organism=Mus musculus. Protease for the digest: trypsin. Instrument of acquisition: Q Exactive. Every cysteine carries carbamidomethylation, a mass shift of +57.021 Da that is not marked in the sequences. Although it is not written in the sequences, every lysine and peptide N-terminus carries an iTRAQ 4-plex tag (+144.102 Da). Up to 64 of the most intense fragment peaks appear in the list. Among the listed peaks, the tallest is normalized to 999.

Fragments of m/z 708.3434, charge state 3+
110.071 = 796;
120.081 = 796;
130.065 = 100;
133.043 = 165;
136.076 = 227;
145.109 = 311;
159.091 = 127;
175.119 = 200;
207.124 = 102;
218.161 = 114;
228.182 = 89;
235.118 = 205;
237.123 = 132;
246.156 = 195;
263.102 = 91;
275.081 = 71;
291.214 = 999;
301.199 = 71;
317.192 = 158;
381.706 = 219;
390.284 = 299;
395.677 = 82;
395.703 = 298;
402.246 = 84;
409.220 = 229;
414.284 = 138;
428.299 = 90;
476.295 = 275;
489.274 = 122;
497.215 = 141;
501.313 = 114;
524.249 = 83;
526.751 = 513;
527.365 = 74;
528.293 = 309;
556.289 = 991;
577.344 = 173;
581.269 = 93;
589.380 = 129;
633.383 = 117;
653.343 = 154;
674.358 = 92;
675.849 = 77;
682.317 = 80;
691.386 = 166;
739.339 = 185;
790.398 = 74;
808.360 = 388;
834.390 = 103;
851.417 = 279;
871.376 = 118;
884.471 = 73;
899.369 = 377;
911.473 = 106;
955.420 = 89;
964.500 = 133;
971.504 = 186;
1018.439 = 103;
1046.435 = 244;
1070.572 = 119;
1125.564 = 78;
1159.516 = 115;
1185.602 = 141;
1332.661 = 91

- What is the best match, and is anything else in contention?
  1. N(+0.98)TYGTGCFLLCNTGQK	very likely, 95%

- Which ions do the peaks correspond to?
  y1 (291.214), imm F (120.081), b7 (899.369), whole tag (145.109), y6 (851.417), y3 (476.295), b8 (1046.435), imm Y (136.076), b6 (739.339), y4 (577.344), y5 (691.386), imm C(cam) (133.043), y7 (964.500), a7 (871.376), b9 (1159.516), a8 (1018.439), y6-NH3 (834.390), b4 (581.269), y5-NH3 (674.358), y2-NH3 (402.246), b3 (524.249), b5 (682.317)

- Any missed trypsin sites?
  Missed cleavages: none.

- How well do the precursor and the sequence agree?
  By calculation the m/z is 708.3428, which means an error of +0.8 ppm.

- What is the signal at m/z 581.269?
  The identity of the m/z 581.269 peak is b4: the first 4 residues (NTYG), charge 1+.

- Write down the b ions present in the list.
  b3, b4, b5, b6, b7, b8 and b9.